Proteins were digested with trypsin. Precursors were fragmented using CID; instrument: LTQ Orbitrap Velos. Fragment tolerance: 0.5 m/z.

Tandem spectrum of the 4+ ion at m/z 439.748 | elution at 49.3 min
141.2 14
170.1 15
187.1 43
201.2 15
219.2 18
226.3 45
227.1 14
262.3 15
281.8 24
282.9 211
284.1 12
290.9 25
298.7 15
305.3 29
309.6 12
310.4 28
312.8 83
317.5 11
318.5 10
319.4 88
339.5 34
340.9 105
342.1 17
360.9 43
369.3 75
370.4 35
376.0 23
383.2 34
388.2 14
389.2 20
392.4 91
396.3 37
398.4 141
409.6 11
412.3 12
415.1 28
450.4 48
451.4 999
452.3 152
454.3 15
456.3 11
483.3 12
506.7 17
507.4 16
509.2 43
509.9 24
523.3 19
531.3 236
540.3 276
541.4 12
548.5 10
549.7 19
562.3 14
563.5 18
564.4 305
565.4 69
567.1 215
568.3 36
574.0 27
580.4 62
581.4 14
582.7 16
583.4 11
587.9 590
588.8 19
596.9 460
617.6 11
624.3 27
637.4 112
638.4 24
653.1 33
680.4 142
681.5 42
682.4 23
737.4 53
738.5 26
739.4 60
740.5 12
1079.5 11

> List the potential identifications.
* [iTRAQ8plex]-M[Oxidation]ATDPENIIK[iTRAQ8plex], almost certain

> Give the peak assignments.
226.3: y1(2+); 282.9: y2(2+); 312.8: b3(2+); 339.5: y3(2+); 396.3: y4(2+); 451.4: y1; 509.2: y6(2+); 531.3: b7-H2O(2+); 540.3: b7(2+); 564.4: y2; 565.4: y2 M+1; 567.1: y7(2+); 587.9: b8-H2O(2+); 596.9: b8(2+); 624.3: b3; 653.1: y9(2+); 739.4: b4; 740.5: b4 M+1

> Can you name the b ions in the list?
b3, b4, b7 and b8.

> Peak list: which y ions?
y1, y2, y3, y4, y6, y7 and y9.

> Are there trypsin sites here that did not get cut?
No, none.

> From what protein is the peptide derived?
Synaptophysin (Syp, P07825, Rattus norvegicus), residues 164 to 173.